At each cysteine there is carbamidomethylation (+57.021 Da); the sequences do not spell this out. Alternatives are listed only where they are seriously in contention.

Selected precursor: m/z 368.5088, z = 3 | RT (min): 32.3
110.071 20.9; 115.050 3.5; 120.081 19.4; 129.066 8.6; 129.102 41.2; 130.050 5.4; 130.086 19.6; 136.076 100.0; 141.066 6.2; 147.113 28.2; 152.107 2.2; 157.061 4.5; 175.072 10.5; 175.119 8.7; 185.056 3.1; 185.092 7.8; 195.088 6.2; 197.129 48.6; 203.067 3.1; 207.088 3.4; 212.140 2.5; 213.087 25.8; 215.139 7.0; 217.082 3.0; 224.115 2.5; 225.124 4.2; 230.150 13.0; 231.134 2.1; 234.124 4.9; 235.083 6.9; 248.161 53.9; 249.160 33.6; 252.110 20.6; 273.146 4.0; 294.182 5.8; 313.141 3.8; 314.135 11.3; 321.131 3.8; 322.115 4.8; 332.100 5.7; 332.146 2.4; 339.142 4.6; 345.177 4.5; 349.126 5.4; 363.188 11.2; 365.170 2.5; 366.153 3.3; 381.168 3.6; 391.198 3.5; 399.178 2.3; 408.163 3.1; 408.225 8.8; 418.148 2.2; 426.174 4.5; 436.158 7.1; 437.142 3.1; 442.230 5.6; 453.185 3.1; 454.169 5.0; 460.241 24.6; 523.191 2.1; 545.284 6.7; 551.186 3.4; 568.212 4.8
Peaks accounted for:
  110.07 H immonium
  120.08 F immonium
  129.10 y1-18
  130.09 y1-17
  147.11 y1
  215.14 a2
  225.12 b2-18
  273.15 y4^2
  294.18 y2
  365.17 y6-17^2
  391.20 y3-17
  408.23 y3
  545.28 y4
Top candidate: ELDSNHNFK
Probability: 99%
Close rivals: none in contention
Modified residues: none; Elemental formula: C47H70N14O17; Explained intensity: 25%; Backbone bonds with an ion: 4 of 8; Neutral mass: 1102.505 Da; Order taken from the database: E1-N5

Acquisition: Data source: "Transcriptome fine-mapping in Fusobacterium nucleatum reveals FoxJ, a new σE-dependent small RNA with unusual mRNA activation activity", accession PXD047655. The sample was sourced from Fusobacterium nucleatum subsp. nucleatum ATCC 23726. The sample: strain: ATCC 23726; material: cells; genome: NZ_CP028109.1. Cleavage enzyme: trypsin. Which instrument and fragmentation? Orbitrap Fusion and HCD.